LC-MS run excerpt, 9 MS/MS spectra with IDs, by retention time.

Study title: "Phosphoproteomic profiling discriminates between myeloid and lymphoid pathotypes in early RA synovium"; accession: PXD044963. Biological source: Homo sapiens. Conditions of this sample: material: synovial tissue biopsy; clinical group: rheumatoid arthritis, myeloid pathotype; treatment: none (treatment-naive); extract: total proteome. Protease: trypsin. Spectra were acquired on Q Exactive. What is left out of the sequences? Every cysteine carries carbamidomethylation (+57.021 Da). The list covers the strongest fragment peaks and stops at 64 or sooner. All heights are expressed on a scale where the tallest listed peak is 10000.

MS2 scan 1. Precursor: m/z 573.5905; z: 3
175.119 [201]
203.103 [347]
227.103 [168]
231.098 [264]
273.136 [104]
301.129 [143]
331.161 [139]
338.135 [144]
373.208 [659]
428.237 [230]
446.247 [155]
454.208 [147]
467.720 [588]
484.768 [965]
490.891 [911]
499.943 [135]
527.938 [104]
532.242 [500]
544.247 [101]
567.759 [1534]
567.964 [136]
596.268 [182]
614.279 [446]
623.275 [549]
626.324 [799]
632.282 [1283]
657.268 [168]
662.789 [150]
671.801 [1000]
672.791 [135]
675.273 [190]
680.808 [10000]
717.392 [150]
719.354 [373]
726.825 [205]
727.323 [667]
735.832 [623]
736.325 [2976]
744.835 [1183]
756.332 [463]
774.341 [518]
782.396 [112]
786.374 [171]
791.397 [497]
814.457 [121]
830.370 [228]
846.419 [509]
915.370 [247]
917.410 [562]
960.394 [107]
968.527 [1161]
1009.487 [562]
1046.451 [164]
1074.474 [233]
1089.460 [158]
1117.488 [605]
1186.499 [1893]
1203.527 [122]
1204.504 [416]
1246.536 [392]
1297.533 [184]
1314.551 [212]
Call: TEQPEAESSQADRDR
Confidence: almost certain, 99%
Next best: none found
Modified residues: none | Theoretical neutral mass: 1717.7503 Da | Mass error: -0.4 ppm | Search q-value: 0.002 | Precursor neutral mass: 1717.750 Da
What each peak is:
175.119 [201] (y1)
203.103 [347] (a2)
227.103 [168] (internal PE)
231.098 [264] (b2)
273.136 [104] (unknown)
301.129 [143] (unknown)
331.161 [139] (a3)
338.135 [144] (unknown)
373.208 [659] (unknown)
428.237 [230] (y3-H2O)
446.247 [155] (y3)
454.208 [147] (y12^3+)
467.720 [588] (y8^2+)
484.768 [965] (unknown)
490.891 [911] (unknown)
499.943 [135] (unknown)
527.938 [104] (unknown)
532.242 [500] (y9^2+)
544.247 [101] (y4-NH3)
567.759 [1534] (y10^2+)
567.964 [136] (unknown)
596.268 [182] (unknown)
614.279 [446] (unknown)
623.275 [549] (y11-H2O^2+)
626.324 [799] (unknown)
632.282 [1283] (y11^2+)
657.268 [168] (unknown)
662.789 [150] (unknown)
671.801 [1000] (y12-H2O^2+)
672.791 [135] (unknown)
675.273 [190] (unknown)
680.808 [10000] (y12^2+)
717.392 [150] (unknown)
719.354 [373] (unknown)
726.825 [205] (unknown)
727.323 [667] (unknown)
735.832 [623] (y13-H2O^2+)
736.325 [2976] (y13-NH3^2+)
744.835 [1183] (y13^2+)
756.332 [463] (unknown)
774.341 [518] (unknown)
782.396 [112] (unknown)
786.374 [171] (unknown)
791.397 [497] (unknown)
814.457 [121] (unknown)
830.370 [228] (y7-NH3)
846.419 [509] (unknown)
915.370 [247] (unknown)
917.410 [562] (y8-NH3)
960.394 [107] (unknown)
968.527 [1161] (unknown)
1009.487 [562] (unknown)
1046.451 [164] (y9-NH3)
1074.474 [233] (unknown)
1089.460 [158] (unknown)
1117.488 [605] (y10-NH3)
1186.499 [1893] (unknown)
1203.527 [122] (unknown)
1204.504 [416] (unknown)
1246.536 [392] (y11-NH3)
1297.533 [184] (unknown)
1314.551 [212] (unknown)

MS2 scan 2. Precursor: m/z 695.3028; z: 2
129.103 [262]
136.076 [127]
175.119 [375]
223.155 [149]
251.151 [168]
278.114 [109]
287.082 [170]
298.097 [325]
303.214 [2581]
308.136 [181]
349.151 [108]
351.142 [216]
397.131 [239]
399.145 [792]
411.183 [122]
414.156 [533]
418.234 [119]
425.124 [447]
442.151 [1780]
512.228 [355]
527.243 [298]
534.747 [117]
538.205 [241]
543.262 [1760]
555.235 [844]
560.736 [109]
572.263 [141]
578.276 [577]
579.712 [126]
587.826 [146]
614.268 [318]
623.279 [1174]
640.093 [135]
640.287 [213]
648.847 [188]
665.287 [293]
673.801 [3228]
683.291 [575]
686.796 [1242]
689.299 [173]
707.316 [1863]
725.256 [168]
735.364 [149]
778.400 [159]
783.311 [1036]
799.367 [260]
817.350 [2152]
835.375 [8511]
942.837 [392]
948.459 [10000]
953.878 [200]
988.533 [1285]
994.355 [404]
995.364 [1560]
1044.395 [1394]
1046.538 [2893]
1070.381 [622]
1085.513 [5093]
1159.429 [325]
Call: [Carbamyl]-TCHIQECDKR
Confidence: highly likely, 90%
Next best: none found
Modified residues: carbamylation on the N-terminus | Theoretical neutral mass: 1388.5925 Da | Mass error: -1.1 ppm | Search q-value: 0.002 | Precursor neutral mass: 1388.591 Da
What each peak is:
129.103 [262] (unknown)
136.076 [127] (unknown)
175.119 [375] (y1)
223.155 [149] (internal HI-CO)
251.151 [168] (internal HI)
278.114 [109] (unknown)
287.082 [170] (b2-H2O)
298.097 [325] (internal CH)
303.214 [2581] (y2)
308.136 [181] (unknown)
349.151 [108] (unknown)
351.142 [216] (unknown)
397.131 [239] (unknown)
399.145 [792] (unknown)
411.183 [122] (internal CHI)
414.156 [533] (a3)
418.234 [119] (unknown)
425.124 [447] (unknown)
442.151 [1780] (b3)
512.228 [355] (unknown)
527.243 [298] (a4)
534.747 [117] (y8-NH3^2+)
538.205 [241] (unknown)
543.262 [1760] (y8^2+)
555.235 [844] (b4)
560.736 [109] (unknown)
572.263 [141] (unknown)
578.276 [577] (y4)
579.712 [126] (unknown)
587.826 [146] (unknown)
614.268 [318] (y9-H2O^2+)
623.279 [1174] (y9^2+)
640.093 [135] (unknown)
640.287 [213] (unknown)
648.847 [188] (unknown)
665.287 [293] (b5-H2O)
673.801 [3228] (unknown)
683.291 [575] (b5)
686.796 [1242] (p-NH3^2+)
689.299 [173] (y5-H2O)
707.316 [1863] (y5)
725.256 [168] (unknown)
735.364 [149] (unknown)
778.400 [159] (unknown)
783.311 [1036] (unknown)
799.367 [260] (unknown)
817.350 [2152] (unknown)
835.375 [8511] (y6)
942.837 [392] (unknown)
948.459 [10000] (y7)
953.878 [200] (unknown)
988.533 [1285] (unknown)
994.355 [404] (unknown)
995.364 [1560] (unknown)
1044.395 [1394] (unknown)
1046.538 [2893] (unknown)
1070.381 [622] (unknown)
1085.513 [5093] (y8)
1159.429 [325] (unknown)

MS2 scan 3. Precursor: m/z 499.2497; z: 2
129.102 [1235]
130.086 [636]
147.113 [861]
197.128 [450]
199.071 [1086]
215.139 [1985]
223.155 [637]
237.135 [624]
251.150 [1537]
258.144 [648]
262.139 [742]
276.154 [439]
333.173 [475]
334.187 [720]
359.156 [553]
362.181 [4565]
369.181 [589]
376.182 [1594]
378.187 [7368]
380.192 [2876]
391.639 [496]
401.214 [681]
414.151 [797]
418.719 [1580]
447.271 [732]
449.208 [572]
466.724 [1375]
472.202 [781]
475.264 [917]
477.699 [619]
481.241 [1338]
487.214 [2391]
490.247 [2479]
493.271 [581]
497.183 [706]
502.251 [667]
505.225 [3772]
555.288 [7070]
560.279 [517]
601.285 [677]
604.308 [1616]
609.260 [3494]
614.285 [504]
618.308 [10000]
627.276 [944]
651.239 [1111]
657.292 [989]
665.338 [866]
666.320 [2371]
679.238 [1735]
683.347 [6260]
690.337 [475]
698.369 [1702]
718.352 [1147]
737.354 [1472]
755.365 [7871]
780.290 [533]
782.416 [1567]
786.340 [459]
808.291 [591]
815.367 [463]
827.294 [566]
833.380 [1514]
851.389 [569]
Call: EIHLENN[Deamidated]K
Confidence: almost certain, 99%
Next best: none found
Modified residues: deamidation on N7 | Theoretical neutral mass: 996.4876 Da | Mass error: -2.8 ppm | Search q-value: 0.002 | Precursor neutral mass: 996.485 Da
What each peak is:
129.102 [1235] (y1-H2O)
130.086 [636] (y1-NH3)
147.113 [861] (y1)
197.128 [450] (unknown)
199.071 [1086] (unknown)
215.139 [1985] (a2)
223.155 [637] (internal IH-CO)
237.135 [624] (unknown)
251.150 [1537] (internal IH)
258.144 [648] (unknown)
262.139 [742] (y2)
276.154 [439] (unknown)
333.173 [475] (unknown)
334.187 [720] (unknown)
359.156 [553] (y3-NH3)
362.181 [4565] (b3-H2O)
369.181 [589] (y6-H2O^2+)
376.182 [1594] (y3)
378.187 [7368] (y6^2+)
380.192 [2876] (b3)
391.639 [496] (unknown)
401.214 [681] (unknown)
414.151 [797] (unknown)
418.719 [1580] (unknown)
447.271 [732] (unknown)
449.208 [572] (unknown)
466.724 [1375] (unknown)
472.202 [781] (internal LENN[Deamidated])
475.264 [917] (b4-H2O)
477.699 [619] (unknown)
481.241 [1338] (unknown)
487.214 [2391] (y4-H2O)
490.247 [2479] (p-H2O^2+)
493.271 [581] (b4)
497.183 [706] (unknown)
502.251 [667] (unknown)
505.225 [3772] (y4)
555.288 [7070] (unknown)
560.279 [517] (unknown)
601.285 [677] (y5-NH3)
604.308 [1616] (b5-H2O)
609.260 [3494] (unknown)
614.285 [504] (unknown)
618.308 [10000] (y5)
627.276 [944] (unknown)
651.239 [1111] (unknown)
657.292 [989] (unknown)
665.338 [866] (unknown)
666.320 [2371] (unknown)
679.238 [1735] (unknown)
683.347 [6260] (unknown)
690.337 [475] (unknown)
698.369 [1702] (unknown)
718.352 [1147] (b6-H2O)
737.354 [1472] (y6-H2O)
755.365 [7871] (y6)
780.290 [533] (unknown)
782.416 [1567] (unknown)
786.340 [459] (unknown)
808.291 [591] (unknown)
815.367 [463] (unknown)
827.294 [566] (unknown)
833.380 [1514] (b7-H2O)
851.389 [569] (b7)

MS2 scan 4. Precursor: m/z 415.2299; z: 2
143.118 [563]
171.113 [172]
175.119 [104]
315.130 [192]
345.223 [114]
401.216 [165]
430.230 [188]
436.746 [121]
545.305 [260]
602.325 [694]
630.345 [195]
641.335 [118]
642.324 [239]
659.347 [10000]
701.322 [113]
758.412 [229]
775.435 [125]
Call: AVGGEALGR
Confidence: almost certain, 99%
Next best: none found
Modified residues: none | Theoretical neutral mass: 828.4454 Da | Mass error: -0.1 ppm | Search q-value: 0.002 | Precursor neutral mass: 828.445 Da
What each peak is:
143.118 [563] (a2)
171.113 [172] (b2)
175.119 [104] (y1)
315.130 [192] (internal GGEA)
345.223 [114] (y3)
401.216 [165] (unknown)
430.230 [188] (unknown)
436.746 [121] (unknown)
545.305 [260] (y5)
602.325 [694] (y6)
630.345 [195] (unknown)
641.335 [118] (y7-H2O)
642.324 [239] (y7-NH3)
659.347 [10000] (y7)
701.322 [113] (unknown)
758.412 [229] (y8)
775.435 [125] (unknown)

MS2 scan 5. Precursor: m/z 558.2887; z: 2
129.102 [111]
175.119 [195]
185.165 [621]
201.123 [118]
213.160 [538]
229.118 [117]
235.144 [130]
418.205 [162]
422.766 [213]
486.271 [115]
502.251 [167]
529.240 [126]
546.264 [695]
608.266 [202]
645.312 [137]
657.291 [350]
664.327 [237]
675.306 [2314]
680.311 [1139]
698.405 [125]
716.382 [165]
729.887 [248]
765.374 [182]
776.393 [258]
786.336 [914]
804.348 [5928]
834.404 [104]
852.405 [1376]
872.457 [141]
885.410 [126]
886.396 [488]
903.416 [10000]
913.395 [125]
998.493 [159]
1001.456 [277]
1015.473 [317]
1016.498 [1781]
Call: VLVEQ[Deamidated]QQDR
Confidence: almost certain, 99%
Next best: none found
Modified residues: deamidation on Q5 | Theoretical neutral mass: 1114.5619 Da | Mass error: +0.9 ppm | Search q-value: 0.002 | Precursor neutral mass: 1114.563 Da
What each peak is:
129.102 [111] (unknown)
175.119 [195] (y1)
185.165 [621] (a2)
201.123 [118] (internal VE-CO)
213.160 [538] (b2)
229.118 [117] (internal VE)
235.144 [130] (unknown)
418.205 [162] (y3)
422.766 [213] (unknown)
486.271 [115] (unknown)
502.251 [167] (unknown)
529.240 [126] (y4-NH3)
546.264 [695] (y4)
608.266 [202] (unknown)
645.312 [137] (unknown)
657.291 [350] (y5-H2O)
664.327 [237] (unknown)
675.306 [2314] (y5)
680.311 [1139] (unknown)
698.405 [125] (unknown)
716.382 [165] (unknown)
729.887 [248] (unknown)
765.374 [182] (unknown)
776.393 [258] (unknown)
786.336 [914] (y6-H2O)
804.348 [5928] (y6)
834.404 [104] (unknown)
852.405 [1376] (unknown)
872.457 [141] (unknown)
885.410 [126] (y7-H2O)
886.396 [488] (y7-NH3)
903.416 [10000] (y7)
913.395 [125] (unknown)
998.493 [159] (y8-H2O)
1001.456 [277] (unknown)
1015.473 [317] (unknown)
1016.498 [1781] (y8)

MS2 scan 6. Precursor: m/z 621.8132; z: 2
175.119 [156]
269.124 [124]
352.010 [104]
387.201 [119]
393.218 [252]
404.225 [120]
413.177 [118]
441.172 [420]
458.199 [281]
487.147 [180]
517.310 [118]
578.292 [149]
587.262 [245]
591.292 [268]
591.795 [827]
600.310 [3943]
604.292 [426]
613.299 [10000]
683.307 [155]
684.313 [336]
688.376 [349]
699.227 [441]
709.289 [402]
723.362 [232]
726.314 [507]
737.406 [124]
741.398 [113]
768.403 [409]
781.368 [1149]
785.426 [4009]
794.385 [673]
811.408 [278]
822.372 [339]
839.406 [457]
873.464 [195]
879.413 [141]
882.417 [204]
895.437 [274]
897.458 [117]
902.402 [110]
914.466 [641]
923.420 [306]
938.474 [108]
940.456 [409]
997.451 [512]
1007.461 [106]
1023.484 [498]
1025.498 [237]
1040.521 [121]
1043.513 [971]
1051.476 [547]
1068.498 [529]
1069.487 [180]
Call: [Carbamyl]-REEPGNITQR
Confidence: highly likely, 85%
Next best: other (less likely, 15%)
Modified residues: carbamylation on the N-terminus | Theoretical neutral mass: 1241.6113 Da | Mass error: +0.5 ppm | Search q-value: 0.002 | Precursor neutral mass: 1241.612 Da
What each peak is:
175.119 [156] (y1)
269.124 [124] (internal PGN)
352.010 [104] (unknown)
387.201 [119] (y3-NH3)
393.218 [252] (y7^2+)
404.225 [120] (y3)
413.177 [118] (unknown)
441.172 [420] (b3-NH3)
458.199 [281] (b3)
487.147 [180] (unknown)
517.310 [118] (y4)
578.292 [149] (unknown)
587.262 [245] (unknown)
591.292 [268] (unknown)
591.795 [827] (unknown)
600.310 [3943] (unknown)
604.292 [426] (unknown)
613.299 [10000] (p-NH3^2+)
683.307 [155] (unknown)
684.313 [336] (unknown)
688.376 [349] (y6)
699.227 [441] (unknown)
709.289 [402] (b6-NH3)
723.362 [232] (unknown)
726.314 [507] (b6)
737.406 [124] (unknown)
741.398 [113] (unknown)
768.403 [409] (y7-NH3)
781.368 [1149] (unknown)
785.426 [4009] (y7)
794.385 [673] (unknown)
811.408 [278] (a7)
822.372 [339] (b7-NH3)
839.406 [457] (b7)
873.464 [195] (unknown)
879.413 [141] (unknown)
882.417 [204] (unknown)
895.437 [274] (unknown)
897.458 [117] (unknown)
902.402 [110] (unknown)
914.466 [641] (y8)
923.420 [306] (b8-NH3)
938.474 [108] (unknown)
940.456 [409] (b8)
997.451 [512] (unknown)
1007.461 [106] (unknown)
1023.484 [498] (unknown)
1025.498 [237] (y9-H2O)
1040.521 [121] (unknown)
1043.513 [971] (y9)
1051.476 [547] (b9-NH3)
1068.498 [529] (b9)
1069.487 [180] (unknown)

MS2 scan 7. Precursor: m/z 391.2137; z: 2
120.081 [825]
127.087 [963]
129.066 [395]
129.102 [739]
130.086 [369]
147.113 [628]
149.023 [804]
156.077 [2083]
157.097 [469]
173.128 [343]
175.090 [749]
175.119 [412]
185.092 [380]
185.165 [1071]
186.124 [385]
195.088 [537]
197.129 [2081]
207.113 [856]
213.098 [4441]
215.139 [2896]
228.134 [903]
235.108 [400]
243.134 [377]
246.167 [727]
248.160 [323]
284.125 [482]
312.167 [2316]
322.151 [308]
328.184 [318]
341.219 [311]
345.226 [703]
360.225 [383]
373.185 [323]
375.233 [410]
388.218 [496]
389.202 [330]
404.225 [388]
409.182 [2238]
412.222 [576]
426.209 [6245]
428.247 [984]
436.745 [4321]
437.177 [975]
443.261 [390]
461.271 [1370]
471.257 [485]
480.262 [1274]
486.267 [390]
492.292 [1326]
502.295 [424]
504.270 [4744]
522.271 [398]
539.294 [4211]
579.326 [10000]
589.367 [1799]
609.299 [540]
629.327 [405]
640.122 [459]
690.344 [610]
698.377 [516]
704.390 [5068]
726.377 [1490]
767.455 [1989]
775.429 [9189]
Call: EIINVGH
Confidence: almost certain, 98%
Next best: none found
Modified residues: none | Theoretical neutral mass: 780.4130 Da | Mass error: -0.2 ppm | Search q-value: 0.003 | Precursor neutral mass: 780.413 Da
What each peak is:
120.081 [825] (unknown)
127.087 [963] (unknown)
129.066 [395] (unknown)
129.102 [739] (unknown)
130.086 [369] (unknown)
147.113 [628] (unknown)
149.023 [804] (unknown)
156.077 [2083] (y1)
157.097 [469] (unknown)
173.128 [343] (unknown)
175.090 [749] (unknown)
175.119 [412] (unknown)
185.092 [380] (unknown)
185.165 [1071] (unknown)
186.124 [385] (unknown)
195.088 [537] (y2-H2O)
197.129 [2081] (unknown)
207.113 [856] (unknown)
213.098 [4441] (y2)
215.139 [2896] (a2)
228.134 [903] (unknown)
235.108 [400] (unknown)
243.134 [377] (b2)
246.167 [727] (unknown)
248.160 [323] (unknown)
284.125 [482] (unknown)
312.167 [2316] (y3)
322.151 [308] (unknown)
328.184 [318] (unknown)
341.219 [311] (internal IIN)
345.226 [703] (unknown)
360.225 [383] (unknown)
373.185 [323] (unknown)
375.233 [410] (unknown)
388.218 [496] (unknown)
389.202 [330] (unknown)
404.225 [388] (unknown)
409.182 [2238] (y4-NH3)
412.222 [576] (unknown)
426.209 [6245] (y4)
428.247 [984] (unknown)
436.745 [4321] (unknown)
437.177 [975] (unknown)
443.261 [390] (unknown)
461.271 [1370] (unknown)
471.257 [485] (unknown)
480.262 [1274] (unknown)
486.267 [390] (unknown)
492.292 [1326] (unknown)
502.295 [424] (unknown)
504.270 [4744] (unknown)
522.271 [398] (y5-NH3)
539.294 [4211] (y5)
579.326 [10000] (unknown)
589.367 [1799] (unknown)
609.299 [540] (unknown)
629.327 [405] (unknown)
640.122 [459] (unknown)
690.344 [610] (unknown)
698.377 [516] (unknown)
704.390 [5068] (unknown)
726.377 [1490] (unknown)
767.455 [1989] (unknown)
775.429 [9189] (unknown)

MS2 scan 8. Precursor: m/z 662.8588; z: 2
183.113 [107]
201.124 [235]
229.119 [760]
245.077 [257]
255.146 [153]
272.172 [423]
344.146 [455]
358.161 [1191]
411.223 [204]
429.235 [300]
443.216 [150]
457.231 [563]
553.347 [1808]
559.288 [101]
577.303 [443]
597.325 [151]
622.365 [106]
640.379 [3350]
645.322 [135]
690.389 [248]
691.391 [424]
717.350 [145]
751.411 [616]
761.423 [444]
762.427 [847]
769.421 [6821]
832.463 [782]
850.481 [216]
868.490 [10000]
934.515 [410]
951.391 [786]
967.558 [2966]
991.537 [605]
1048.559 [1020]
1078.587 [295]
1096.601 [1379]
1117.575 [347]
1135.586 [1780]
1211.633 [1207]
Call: LDQ[Deamidated]VVESPAIPR
Confidence: almost certain, 99%
Next best: none found
Modified residues: deamidation on Q3 | Theoretical neutral mass: 1323.7034 Da | Mass error: -0.3 ppm | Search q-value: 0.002 | Precursor neutral mass: 1323.703 Da
What each peak is:
183.113 [107] (unknown)
201.124 [235] (a2)
229.119 [760] (b2)
245.077 [257] (internal DQ[Deamidated])
255.146 [153] (y2-NH3)
272.172 [423] (y2)
344.146 [455] (internal DQ[Deamidated]V)
358.161 [1191] (b3)
411.223 [204] (unknown)
429.235 [300] (a4)
443.216 [150] (internal DQ[Deamidated]VV)
457.231 [563] (b4)
553.347 [1808] (y5)
559.288 [101] (unknown)
577.303 [443] (unknown)
597.325 [151] (unknown)
622.365 [106] (y6-H2O)
640.379 [3350] (y6)
645.322 [135] (unknown)
690.389 [248] (unknown)
691.391 [424] (unknown)
717.350 [145] (unknown)
751.411 [616] (y7-H2O)
761.423 [444] (unknown)
762.427 [847] (unknown)
769.421 [6821] (y7)
832.463 [782] (unknown)
850.481 [216] (y8-H2O)
868.490 [10000] (y8)
934.515 [410] (unknown)
951.391 [786] (unknown)
967.558 [2966] (y9)
991.537 [605] (unknown)
1048.559 [1020] (unknown)
1078.587 [295] (y10-H2O)
1096.601 [1379] (y10)
1117.575 [347] (unknown)
1135.586 [1780] (unknown)
1211.633 [1207] (y11)

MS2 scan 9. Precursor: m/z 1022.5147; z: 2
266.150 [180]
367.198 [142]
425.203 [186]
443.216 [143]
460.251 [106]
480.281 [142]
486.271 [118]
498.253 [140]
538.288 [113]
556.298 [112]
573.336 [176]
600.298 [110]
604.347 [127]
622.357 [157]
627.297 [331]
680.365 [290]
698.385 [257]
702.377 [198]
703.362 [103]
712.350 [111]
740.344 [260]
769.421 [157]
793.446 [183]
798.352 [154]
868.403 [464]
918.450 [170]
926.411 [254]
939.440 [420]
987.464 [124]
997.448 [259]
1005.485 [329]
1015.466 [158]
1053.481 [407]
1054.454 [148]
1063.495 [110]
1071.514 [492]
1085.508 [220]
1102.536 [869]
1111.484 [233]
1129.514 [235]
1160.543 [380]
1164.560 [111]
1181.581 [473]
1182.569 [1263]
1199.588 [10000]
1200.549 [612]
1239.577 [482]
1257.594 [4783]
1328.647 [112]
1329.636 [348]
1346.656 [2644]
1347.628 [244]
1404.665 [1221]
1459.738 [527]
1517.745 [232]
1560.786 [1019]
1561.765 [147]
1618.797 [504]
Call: AN[Deamidated]PTVTLFPPSSEELQANK
Confidence: highly likely, 95%
Next best: none found
Modified residues: deamidation on N2 | Theoretical neutral mass: 2043.0161 Da | Mass error: -0.6 ppm | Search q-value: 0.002 | Precursor neutral mass: 2043.015 Da
What each peak is:
266.150 [180] (unknown)
367.198 [142] (unknown)
425.203 [186] (unknown)
443.216 [143] (unknown)
460.251 [106] (y4)
480.281 [142] (unknown)
486.271 [118] (unknown)
498.253 [140] (unknown)
538.288 [113] (unknown)
556.298 [112] (unknown)
573.336 [176] (y5)
600.298 [110] (y11^2+)
604.347 [127] (unknown)
622.357 [157] (unknown)
627.297 [331] (unknown)
680.365 [290] (b7-H2O)
698.385 [257] (unknown)
702.377 [198] (y6)
703.362 [103] (unknown)
712.350 [111] (unknown)
740.344 [260] (unknown)
769.421 [157] (unknown)
793.446 [183] (unknown)
798.352 [154] (unknown)
868.403 [464] (unknown)
918.450 [170] (y8)
926.411 [254] (unknown)
939.440 [420] (unknown)
987.464 [124] (y9-H2O)
997.448 [259] (unknown)
1005.485 [329] (y9)
1015.466 [158] (unknown)
1053.481 [407] (unknown)
1054.454 [148] (unknown)
1063.495 [110] (unknown)
1071.514 [492] (unknown)
1085.508 [220] (y10-NH3)
1102.536 [869] (y10)
1111.484 [233] (unknown)
1129.514 [235] (unknown)
1160.543 [380] (unknown)
1164.560 [111] (unknown)
1181.581 [473] (y11-H2O)
1182.569 [1263] (y11-NH3)
1199.588 [10000] (y11)
1200.549 [612] (unknown)
1239.577 [482] (unknown)
1257.594 [4783] (unknown)
1328.647 [112] (y12-H2O)
1329.636 [348] (y12-NH3)
1346.656 [2644] (y12)
1347.628 [244] (unknown)
1404.665 [1221] (unknown)
1459.738 [527] (y13)
1517.745 [232] (unknown)
1560.786 [1019] (y14)
1561.765 [147] (unknown)
1618.797 [504] (unknown)